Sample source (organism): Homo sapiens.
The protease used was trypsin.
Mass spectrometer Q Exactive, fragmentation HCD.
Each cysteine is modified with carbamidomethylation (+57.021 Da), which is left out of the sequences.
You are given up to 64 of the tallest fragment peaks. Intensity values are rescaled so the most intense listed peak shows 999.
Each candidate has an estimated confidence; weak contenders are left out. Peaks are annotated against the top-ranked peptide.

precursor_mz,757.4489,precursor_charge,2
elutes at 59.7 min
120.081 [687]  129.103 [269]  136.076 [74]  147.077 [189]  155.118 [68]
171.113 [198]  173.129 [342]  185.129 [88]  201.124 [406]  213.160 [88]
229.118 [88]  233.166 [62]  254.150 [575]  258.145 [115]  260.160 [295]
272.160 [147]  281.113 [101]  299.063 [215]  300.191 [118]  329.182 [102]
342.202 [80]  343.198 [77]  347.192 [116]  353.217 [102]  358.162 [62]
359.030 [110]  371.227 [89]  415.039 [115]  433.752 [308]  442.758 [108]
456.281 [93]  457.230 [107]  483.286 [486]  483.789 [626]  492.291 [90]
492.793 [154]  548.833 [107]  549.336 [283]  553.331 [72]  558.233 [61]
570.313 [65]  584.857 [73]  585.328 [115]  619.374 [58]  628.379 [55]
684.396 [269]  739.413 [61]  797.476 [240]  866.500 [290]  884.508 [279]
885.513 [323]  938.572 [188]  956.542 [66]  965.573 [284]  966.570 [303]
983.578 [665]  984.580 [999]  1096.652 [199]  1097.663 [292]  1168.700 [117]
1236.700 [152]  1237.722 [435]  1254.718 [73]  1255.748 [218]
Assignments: 147.077 (y2) | 260.160 (y3) | 347.192 (y4) | 343.198 (b3) | 456.281 (b4) | 585.328 (b5) | 684.396 (b6) | 797.476 (b7) | 884.508 (b8) | 442.758 (b8++) | 983.578 (b9) | 492.291 (b9++) | 1096.652 (b10) | 548.833 (b10++) | 1254.718 (b12) | 329.182 (y4-H2O) | 866.500 (b8-H2O) | 433.752 (b8-H2O++) | 965.573 (b9-H2O) | 483.286 (b9-H2O++) | 171.113 (int(LG)) | 173.129 (int(LS-CO)) | 185.129 (int(LA)) | 201.124 (int(LS)) | 213.160 (int(VL)) | 229.118 (int(DI)) | 254.150 (int(LAS-H2O)) | 258.145 (int(SLG)) | 272.160 (int(LAS)) | 300.191 (int(VLS)) | 342.202 (int(IEV)) | 358.162 (int(DIE)) | 371.227 (int(SVLA)) | 457.230 (int(VDIE)) | 966.570 (b9-H2O iso1)
Interpretation: KVDIEVLSVLASLGA (0.99)
Precursor mass error: +4.6 ppm
Backbone bonds with an ion: 11 of 14
Taxon: Homo sapiens
Cleavage: one end was not made by the enzyme